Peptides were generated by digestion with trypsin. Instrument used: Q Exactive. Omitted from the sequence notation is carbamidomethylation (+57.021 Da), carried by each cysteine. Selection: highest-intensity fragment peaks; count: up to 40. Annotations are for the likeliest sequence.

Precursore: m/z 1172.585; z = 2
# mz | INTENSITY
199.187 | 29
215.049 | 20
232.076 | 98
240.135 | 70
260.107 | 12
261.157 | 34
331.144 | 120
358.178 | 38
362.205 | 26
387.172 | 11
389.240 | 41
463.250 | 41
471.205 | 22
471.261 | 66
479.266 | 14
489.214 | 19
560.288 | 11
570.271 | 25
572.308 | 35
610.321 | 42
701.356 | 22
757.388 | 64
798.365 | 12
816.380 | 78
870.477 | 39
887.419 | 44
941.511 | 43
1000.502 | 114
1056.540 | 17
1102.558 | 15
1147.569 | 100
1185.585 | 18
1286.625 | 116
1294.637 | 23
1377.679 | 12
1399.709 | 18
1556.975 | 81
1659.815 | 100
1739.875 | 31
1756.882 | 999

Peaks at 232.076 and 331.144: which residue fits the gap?
The difference is 99.068, which corresponds to valine (V), residue mass 99.068.

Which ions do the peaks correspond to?
1756.882 -> y15, 331.144 -> b3, 1286.625 -> y11, 1659.815 -> y14, 232.076 -> b2, 471.261 -> PPYI internal, 757.388 -> y6, 941.511 -> y8, 610.321 -> y5, 463.250 -> y4, 870.477 -> y7, 358.178 -> PPY internal, 572.308 -> PPYIT internal, 261.157 -> y2, 1739.875 -> y15-NH3, 362.205 -> y3, 570.271 -> b6-H2O, 701.356 -> PPYITE internal, 1399.709 -> y12, 1185.585 -> y10, 1056.540 -> y9, 479.266 -> ALFF internal, 260.107 -> CV internal

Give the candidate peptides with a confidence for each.
1. ACVVGTPPYITEDALFFTTNK, secure, 99%

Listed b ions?
b2 and b3.

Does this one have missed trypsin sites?
None present.

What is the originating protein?
GAF domain-containing protein (FUT82_07225, A0A0B7GTQ0, Treponema phagedenis), residues 422 to 442.